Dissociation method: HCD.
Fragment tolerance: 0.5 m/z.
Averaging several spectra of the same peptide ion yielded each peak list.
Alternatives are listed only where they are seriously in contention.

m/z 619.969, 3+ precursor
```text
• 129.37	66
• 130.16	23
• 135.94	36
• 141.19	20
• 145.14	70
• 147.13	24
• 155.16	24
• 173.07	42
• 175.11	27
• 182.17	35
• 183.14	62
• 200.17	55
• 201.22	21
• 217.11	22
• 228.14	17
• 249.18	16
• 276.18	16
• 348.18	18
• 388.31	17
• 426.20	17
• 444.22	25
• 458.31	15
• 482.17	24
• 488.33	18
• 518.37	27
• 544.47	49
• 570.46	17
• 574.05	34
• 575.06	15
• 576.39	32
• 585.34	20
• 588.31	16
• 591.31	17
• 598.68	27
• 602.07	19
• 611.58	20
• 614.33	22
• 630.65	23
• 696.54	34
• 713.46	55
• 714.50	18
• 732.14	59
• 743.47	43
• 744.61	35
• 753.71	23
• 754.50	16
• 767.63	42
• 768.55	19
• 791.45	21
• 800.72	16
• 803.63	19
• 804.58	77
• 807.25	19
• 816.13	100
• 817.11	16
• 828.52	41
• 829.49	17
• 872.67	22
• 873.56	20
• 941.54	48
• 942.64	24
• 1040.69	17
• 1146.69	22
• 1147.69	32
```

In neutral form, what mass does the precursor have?
1856.885 Da, from (m/z − 1.00728) × 3.

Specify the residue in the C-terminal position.
Residue: arginine (R).

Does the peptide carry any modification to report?
Yes. The peptide carries the following: carbamidomethylation on C5.

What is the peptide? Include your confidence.
QVPAC(cam)DFVLDHQSVSR (0.99)

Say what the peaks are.
y1+ at 175.11, a2+ at 200.17, b2+ at 228.14, y12+++ at 488.33, y14+++ at 544.47, y5+ at 576.39, y10-H2O++ at 585.34, parent-H2O+++ at 614.33, y6+ at 713.46, y6+ isotope at 714.50, y12++ at 732.14, y13++ at 767.63, y14++ at 816.13, y7+ at 828.52, y7+ isotope at 829.49, y8+ at 941.54, y8+ isotope at 942.64, y9+ at 1040.69

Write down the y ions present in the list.
y1, y5, y6, y7, y8, y9, y12, y13 and y14.